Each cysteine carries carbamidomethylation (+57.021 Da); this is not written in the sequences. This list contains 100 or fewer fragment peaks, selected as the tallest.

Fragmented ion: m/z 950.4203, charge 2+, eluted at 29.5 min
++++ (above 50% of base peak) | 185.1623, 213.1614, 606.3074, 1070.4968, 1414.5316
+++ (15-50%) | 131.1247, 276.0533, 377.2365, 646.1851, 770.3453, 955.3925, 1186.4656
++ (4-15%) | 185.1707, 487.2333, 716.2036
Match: IVLCDNDDGEYTQTEK (90%)
Mods: only the fixed ones; Elemental formula: C78H122N20O33S; Monoisotopic mass: 1898.8204 Da; Matched intensity: 61%; Backbone bonds with an ion: 4 of 15; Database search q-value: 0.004; Order not shown by the fragments: I1-V2, L3-C4, D5-D7, D8-Y11, T12-K16
Ion assignments:
| m/z | ion |
|---|---|
| 185.1623 | a_2 |
| 213.1614 | b_2 |
| 606.3074 | y_5 |
| 1070.4968 | y_9 |
| 1414.5316 | y_12 |
| 487.2333 | y_4-H2O |

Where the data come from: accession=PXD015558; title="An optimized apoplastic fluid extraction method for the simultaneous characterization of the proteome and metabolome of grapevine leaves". The origin of the sample is Vitis vinifera. Sample conditions: material: leaf apoplastic fluid; extract: apoplastic proteins, methanol/ammonium acetate precipitated, in-gel trypsin digest. Enzyme: trypsin. Instrument = TripleTOF 6600.